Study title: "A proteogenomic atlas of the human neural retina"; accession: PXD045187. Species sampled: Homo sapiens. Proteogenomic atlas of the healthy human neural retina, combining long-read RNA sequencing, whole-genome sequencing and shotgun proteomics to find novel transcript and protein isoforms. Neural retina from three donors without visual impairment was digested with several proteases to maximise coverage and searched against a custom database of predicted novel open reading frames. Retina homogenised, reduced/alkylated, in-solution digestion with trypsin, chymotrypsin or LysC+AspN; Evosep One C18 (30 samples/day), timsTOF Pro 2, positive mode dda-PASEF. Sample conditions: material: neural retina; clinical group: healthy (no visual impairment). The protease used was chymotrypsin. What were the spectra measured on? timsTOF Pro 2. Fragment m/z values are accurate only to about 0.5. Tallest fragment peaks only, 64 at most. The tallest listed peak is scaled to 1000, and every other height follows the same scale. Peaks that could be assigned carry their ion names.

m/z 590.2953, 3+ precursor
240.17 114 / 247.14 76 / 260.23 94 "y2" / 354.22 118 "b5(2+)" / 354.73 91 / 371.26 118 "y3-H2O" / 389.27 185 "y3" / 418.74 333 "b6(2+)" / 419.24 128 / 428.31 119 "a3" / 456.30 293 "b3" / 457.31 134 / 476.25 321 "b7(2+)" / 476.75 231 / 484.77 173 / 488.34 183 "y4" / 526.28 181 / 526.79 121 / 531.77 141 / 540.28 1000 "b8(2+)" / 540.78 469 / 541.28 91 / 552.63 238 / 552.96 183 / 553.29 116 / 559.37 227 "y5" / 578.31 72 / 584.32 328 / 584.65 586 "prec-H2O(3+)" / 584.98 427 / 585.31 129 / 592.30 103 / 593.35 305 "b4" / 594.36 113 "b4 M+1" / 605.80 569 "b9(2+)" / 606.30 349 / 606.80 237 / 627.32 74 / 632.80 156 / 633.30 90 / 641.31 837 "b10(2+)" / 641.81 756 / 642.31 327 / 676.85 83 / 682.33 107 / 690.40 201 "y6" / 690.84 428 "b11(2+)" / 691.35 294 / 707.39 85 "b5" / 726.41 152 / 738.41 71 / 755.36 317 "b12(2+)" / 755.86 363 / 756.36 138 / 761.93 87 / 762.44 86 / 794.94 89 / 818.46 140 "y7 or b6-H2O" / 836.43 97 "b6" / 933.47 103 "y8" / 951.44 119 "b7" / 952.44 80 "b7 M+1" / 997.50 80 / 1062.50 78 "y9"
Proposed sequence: RWLHNEDQMAVEKL
Reliability: almost certain, 99%
Runners-up: none
PTMs: none; Theoretical neutral mass: 1767.8726 Da; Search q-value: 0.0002; Protein: Transaldolase (TALDO1, P37837); Protein positions: 295-308; Organism: Homo sapiens; Neutral mass: 1767.864 Da